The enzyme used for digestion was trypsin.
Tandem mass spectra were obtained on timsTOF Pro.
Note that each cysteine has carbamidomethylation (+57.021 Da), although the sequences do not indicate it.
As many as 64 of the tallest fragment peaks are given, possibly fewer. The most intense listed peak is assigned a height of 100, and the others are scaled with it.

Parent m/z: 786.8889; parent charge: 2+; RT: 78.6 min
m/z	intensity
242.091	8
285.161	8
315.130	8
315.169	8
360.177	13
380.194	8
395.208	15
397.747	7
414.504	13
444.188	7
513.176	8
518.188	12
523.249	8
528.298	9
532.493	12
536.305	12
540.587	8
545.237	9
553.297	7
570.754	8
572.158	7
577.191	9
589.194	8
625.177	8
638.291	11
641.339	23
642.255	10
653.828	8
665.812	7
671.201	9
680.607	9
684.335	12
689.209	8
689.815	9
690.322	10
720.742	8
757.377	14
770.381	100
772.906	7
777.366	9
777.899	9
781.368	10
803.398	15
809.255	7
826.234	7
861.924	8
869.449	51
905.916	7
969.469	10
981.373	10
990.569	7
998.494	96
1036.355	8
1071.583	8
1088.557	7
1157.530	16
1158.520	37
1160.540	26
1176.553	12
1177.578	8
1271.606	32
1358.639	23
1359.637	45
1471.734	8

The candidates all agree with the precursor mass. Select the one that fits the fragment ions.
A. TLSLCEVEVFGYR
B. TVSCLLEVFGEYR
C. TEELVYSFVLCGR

A
Matched b and y ion counts: 9 for A, 3 for B and 2 for C.

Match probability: 99%
Annotated peaks: internal CEVE at 518.188, y9-18^2 at 570.754, y5 at 641.339, y6 at 770.381, b7 at 803.398, y7 at 869.449, y8 at 998.494, y9 at 1158.520, y10 at 1271.606, y11 at 1358.639, y12 at 1471.734